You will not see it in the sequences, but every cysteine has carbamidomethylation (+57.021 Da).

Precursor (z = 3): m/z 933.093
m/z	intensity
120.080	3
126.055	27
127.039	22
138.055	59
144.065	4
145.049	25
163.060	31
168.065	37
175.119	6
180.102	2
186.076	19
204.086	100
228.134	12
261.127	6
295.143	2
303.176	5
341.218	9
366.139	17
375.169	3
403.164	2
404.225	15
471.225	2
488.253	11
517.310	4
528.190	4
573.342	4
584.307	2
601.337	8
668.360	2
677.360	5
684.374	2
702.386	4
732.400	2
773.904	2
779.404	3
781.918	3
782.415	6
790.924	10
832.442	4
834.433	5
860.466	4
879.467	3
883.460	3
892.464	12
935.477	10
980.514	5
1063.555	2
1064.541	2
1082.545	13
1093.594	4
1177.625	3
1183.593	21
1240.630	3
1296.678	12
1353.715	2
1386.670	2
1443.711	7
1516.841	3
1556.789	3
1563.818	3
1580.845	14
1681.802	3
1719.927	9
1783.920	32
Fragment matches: immonium F 120.08, HexNAc fragment 138.06, HexNAc fragment 144.07, HexNAc-2H2O 168.07, y1 175.12, HexNAc-H2O 186.08, HexNAc 204.09, b2 228.13, internal-LM[Oxidation] 261.13, y2 303.18, b3 341.22, HexHexNAc 366.14, internal-NLM[Oxidation] 375.17, y3 404.23, b4-NH3 471.23, b4 488.25, y4 517.31, Hex2HexNAc 528.19, a5 573.34, b5-NH3 584.31, b5 601.34, y11-H2O++ 668.36, y11++ 677.36, b6-H2O 684.37, b6 702.39, y6 732.40, Y0++ 790.92, y7 879.47, Y1++ 892.46, y8 980.51, b9 1064.54, y9 1093.59, b10 1177.63, y10 1240.63, y11 1353.72, Y0 1580.85, Y1 1783.92
Matches:
- LNLM[Oxidation]LTFTN[Glycan:HexNAc2Hex5]ITQR - 0.90
Formula: C115H193N21O56S; Calculated mass: 2796.2621 Da; Share of listed intensity explained: 65%; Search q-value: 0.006; Measured neutral mass: 2796.257 Da; Residues whose order the peaks leave open: L1-N2, T8-N9

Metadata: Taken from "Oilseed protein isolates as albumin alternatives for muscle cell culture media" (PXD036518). The sample: organism: Glycine max; material: soybean protein isolate; extract: alkaline extraction, acid precipitation, soluble at pH 7.2, ultrafiltration 3 kDa. The enzyme used for digestion was trypsin. The instrument was Orbitrap Exploris 480, and the fragmentation method was HCD.